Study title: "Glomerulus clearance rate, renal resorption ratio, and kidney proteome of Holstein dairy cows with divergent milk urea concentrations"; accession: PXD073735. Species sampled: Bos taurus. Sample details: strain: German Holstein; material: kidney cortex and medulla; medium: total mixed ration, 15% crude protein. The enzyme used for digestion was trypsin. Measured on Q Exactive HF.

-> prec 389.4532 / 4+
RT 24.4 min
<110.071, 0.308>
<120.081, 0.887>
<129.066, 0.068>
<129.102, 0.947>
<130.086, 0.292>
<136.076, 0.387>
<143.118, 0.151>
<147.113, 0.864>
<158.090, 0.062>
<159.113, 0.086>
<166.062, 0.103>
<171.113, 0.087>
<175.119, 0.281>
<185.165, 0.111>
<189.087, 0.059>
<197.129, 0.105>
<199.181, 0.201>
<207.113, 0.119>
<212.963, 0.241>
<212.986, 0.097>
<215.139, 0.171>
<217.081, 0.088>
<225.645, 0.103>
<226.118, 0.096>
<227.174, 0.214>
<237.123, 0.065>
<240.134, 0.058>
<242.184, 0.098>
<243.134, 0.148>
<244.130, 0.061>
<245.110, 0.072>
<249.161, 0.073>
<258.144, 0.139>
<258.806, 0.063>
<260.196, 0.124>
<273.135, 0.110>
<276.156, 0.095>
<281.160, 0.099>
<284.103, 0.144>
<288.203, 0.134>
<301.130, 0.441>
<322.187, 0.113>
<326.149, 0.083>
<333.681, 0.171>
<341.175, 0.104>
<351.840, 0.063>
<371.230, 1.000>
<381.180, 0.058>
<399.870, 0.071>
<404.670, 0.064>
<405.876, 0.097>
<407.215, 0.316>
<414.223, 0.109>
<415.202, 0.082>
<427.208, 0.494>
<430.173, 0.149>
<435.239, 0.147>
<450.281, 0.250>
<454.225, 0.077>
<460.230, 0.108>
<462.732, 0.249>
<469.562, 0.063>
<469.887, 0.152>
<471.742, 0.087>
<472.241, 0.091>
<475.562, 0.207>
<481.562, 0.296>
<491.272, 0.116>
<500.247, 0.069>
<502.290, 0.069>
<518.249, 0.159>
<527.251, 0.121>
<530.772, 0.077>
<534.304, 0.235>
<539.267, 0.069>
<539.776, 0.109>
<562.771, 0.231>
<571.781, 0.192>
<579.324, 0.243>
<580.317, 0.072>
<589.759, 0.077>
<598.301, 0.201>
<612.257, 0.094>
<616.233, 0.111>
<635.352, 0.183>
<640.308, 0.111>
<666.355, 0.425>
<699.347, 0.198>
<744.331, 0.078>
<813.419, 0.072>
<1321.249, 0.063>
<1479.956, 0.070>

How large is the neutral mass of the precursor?
1553.784 Da, calculated as (m/z − 1.00728) × 4.

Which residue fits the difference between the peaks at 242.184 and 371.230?
They sit 129.046 apart, and that matches glutamate (E) (residue mass 129.043).

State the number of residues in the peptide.
12 residues in total.

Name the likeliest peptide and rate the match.
LKENQEFSEFRK, 99%

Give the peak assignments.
[(147.113, "y1"), (450.281, "y3"), (225.645, "y3(2+)"), (579.324, "y4"), (666.355, "y5"), (333.681, "y5(2+)"), (813.419, "y6"), (407.215, "y6(2+)"), (471.742, "y7(2+)"), (242.184, "b2"), (371.230, "b3"), (129.102, "y1-18"), (130.086, "y1-17"), (281.160, "y4-18(2+)"), (462.732, "y7-18(2+)"), (527.251, "y8-17(2+)"), (500.247, "internal KENQ"), (120.081, "imm(F)"), (472.241, "y7(2+) M+1")]

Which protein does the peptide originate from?
Glioblastoma amplified sequence (NIPSNAP2, Q3SWX4), residues 144 to 155.

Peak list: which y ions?
y1, y3, y4, y5, y6 and y7.

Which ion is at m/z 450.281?
The m/z 450.281 peak is y3, meaning the last 3 residues (FRK), charge 1+.